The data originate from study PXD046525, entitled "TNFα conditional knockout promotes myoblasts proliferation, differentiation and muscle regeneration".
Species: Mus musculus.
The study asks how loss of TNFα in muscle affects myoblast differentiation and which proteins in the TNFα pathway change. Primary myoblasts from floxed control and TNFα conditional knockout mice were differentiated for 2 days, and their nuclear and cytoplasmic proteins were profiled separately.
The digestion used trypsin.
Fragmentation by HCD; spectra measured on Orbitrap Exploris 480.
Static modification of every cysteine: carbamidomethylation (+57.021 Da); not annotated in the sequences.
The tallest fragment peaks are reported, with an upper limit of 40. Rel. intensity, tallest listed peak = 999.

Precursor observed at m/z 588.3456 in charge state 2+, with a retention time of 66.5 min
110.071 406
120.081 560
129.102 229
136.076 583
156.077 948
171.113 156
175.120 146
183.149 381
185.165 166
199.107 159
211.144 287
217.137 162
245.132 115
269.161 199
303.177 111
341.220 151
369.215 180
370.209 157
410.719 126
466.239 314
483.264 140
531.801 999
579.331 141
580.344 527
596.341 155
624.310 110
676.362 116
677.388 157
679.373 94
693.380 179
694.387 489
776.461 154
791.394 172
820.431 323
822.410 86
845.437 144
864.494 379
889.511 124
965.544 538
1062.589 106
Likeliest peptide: LPTGINPLTLH
Confidence: 99%
Chemical formula: C54H90N14O15
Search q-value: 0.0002
Source protein: WD repeat-containing protein 44 (Wdr44, Q6NVE8)
Protein positions: 379-389
Species: Mus musculus
Stretches of unproven order: P7-L8
Fragment matches: imm(H) (110.07) | y1 (156.08) | int GI (171.11) | a2 (183.15) | int PT (199.11) | b2 (211.14) | y2 (269.16) | a4 (341.22) | b4 (369.22) | y3 (370.21) | y10^2+ (531.80) | precursor-H2O^2+ (579.33) | y5 (580.34) | b6 (596.34) | b7-NH3 (676.36) | y6 (694.39) | y8 (864.49) | b9-H2O (889.51) | y9 (965.54) | y10 (1062.59)